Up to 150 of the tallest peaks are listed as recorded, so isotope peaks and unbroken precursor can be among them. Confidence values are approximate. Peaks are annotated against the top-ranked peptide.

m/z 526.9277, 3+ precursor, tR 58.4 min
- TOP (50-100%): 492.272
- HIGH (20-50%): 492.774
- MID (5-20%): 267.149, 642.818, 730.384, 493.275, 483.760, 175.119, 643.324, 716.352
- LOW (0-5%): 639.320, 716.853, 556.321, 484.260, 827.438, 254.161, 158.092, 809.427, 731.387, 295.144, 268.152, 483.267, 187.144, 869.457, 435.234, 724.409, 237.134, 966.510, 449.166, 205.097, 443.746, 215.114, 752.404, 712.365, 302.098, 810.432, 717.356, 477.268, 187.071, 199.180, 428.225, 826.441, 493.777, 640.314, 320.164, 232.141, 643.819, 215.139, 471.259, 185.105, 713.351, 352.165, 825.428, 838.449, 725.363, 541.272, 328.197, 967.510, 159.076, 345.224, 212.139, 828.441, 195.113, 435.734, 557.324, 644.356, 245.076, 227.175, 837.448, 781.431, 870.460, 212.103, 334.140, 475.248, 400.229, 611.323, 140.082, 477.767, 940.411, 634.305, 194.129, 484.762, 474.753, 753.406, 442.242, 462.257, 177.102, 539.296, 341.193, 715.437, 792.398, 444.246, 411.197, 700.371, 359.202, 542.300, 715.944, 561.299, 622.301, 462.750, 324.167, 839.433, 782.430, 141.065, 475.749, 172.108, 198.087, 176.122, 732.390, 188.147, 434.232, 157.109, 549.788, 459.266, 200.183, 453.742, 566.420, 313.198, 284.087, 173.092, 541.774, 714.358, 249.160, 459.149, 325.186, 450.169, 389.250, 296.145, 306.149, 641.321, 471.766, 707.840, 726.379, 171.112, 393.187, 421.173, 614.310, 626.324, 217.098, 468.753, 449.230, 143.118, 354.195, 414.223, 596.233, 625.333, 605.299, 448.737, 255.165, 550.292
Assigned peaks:
  175.119 y1
  232.141 y2
  345.224 y3
  459.266 y4
  556.321 y5
  730.384 y7
  443.746 y8²⁺
  492.272 y9²⁺
  549.788 y10²⁺
  614.310 y11²⁺
  642.818 y12²⁺
  716.352 y13²⁺
  295.144 b2
  352.165 b3
  596.233 b5
  157.109 y1-H2O
  158.092 y1-NH3
  215.114 y2-NH3
  328.197 y3-NH3
  442.242 y4-NH3
  539.296 y5-NH3
  626.324 y6-NH3
  713.351 y7-NH3
  869.457 y8-NH3
  435.234 y8-NH3²⁺
  966.510 y9-NH3
  483.267 y9-H2O²⁺
  483.760 y9-NH3²⁺
  541.272 y10-NH3²⁺
  605.299 y11-H2O²⁺
  634.305 y12-NH3²⁺
  707.840 y13-NH3²⁺
  267.149 a2
  324.167 a3
  143.118 internal LG-CO
  159.076 internal GE-CO
  171.112 internal LG
  177.102 internal FG-CO
  187.071 internal GE
  205.097 internal FG
  212.103 internal PN
  245.076 internal ED
  254.161 internal PR
  284.087 internal GED-H2O
  302.098 internal GED
  325.186 internal PNL
  334.140 internal FGE
  341.193 internal PRS
  428.225 internal PRSS
  449.166 internal FGED
  639.320 internal PRSSPN
  176.122 y1 M+1
  255.165 internal PR M+1
  268.152 a2 M+1
  296.145 b2 M+1
  435.734 y8-NH3²⁺ M+1
  444.246 y8²⁺ M+1
  450.169 internal FGED M+1
  484.260 y9-NH3²⁺ M+1
  484.762 y9-NH3²⁺ M+2
  492.774 y9²⁺ M+1
  493.275 y9²⁺ M+2
  493.777 y9²⁺ M+3
  541.774 y10-NH3²⁺ M+1
  550.292 y10²⁺ M+1
  557.324 y5 M+1
  643.324 y12²⁺ M+1
  714.358 y7-NH3 M+1
  716.853 y13²⁺ M+1
  717.356 y13²⁺ M+2
  731.387 y7 M+1
  732.390 y7 M+2
  870.460 y8-NH3 M+1
  967.510 y9-NH3 M+1
Putative peptide: FFGEDPRSSPNLGR
Probability correct: 99%
Molecular formula: C69H103N21O22
Precursor error: +1.7 ppm
From protein: aldehyde dehydrogenase [NAD(P)(+)] (ALDH3B1, A0A9L0R9X0)
Location: 380-393
Neutral mass: 1577.761 Da
Residues whose order the peaks leave open: none

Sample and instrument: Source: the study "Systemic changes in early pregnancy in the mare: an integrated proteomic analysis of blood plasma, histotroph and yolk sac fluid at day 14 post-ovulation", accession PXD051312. Biological source: Equus caballus. Protein digestion was performed with trypsin. The method of fragmentation was HCD.